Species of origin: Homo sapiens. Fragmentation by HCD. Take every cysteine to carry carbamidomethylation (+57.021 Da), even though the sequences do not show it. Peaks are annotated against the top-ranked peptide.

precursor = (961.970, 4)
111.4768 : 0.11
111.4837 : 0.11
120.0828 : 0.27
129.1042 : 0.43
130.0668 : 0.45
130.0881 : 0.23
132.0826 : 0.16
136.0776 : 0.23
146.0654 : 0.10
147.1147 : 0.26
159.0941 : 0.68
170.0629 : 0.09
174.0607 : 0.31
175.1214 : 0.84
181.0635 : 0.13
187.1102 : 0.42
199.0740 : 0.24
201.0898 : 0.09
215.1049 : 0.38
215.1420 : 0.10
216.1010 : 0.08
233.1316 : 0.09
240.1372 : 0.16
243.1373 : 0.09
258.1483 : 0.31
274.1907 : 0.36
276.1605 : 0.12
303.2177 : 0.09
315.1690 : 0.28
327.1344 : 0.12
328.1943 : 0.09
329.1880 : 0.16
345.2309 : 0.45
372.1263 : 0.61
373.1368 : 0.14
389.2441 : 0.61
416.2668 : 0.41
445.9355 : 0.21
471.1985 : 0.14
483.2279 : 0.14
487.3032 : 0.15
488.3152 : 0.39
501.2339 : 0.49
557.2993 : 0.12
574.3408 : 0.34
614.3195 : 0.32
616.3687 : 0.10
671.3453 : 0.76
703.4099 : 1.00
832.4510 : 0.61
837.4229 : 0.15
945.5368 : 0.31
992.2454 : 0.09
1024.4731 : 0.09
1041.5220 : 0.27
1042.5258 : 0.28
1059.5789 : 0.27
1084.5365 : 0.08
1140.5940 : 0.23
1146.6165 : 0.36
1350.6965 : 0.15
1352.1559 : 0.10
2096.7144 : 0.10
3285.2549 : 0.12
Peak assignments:
147.11 → y1
276.16 → y2
389.24 → y3
488.32 → y4
616.37 → y5
703.41 → y6
832.45 → y7
945.54 → y8
1059.58 → y9
1146.62 → y10
1350.70 → y12
557.30 → b5
129.10 → y1-H2O
130.09 → y1-NH3
258.15 → y2-H2O
130.07 → y2-NH3(2+)
315.17 → internal-SNL
329.19 → internal-SIQ
373.14 → internal-AEGD
120.08 → imm(F)
159.09 → imm(W)
Possible identities: {"VESIQDSPLPKKAEGDLGPSWVCGFSNLESQVLEK at M+1": 0.85}
Molecular formula: C169H267N43O57S
Theoretical neutral mass: 3842.9037 Da
Source protein: Tubulin-specific chaperone C (TBCC, Q15814)
Location: 162-196
Organism: Homo sapiens
Order not shown by the fragments: V1-Q5, D6-C23, G24-F25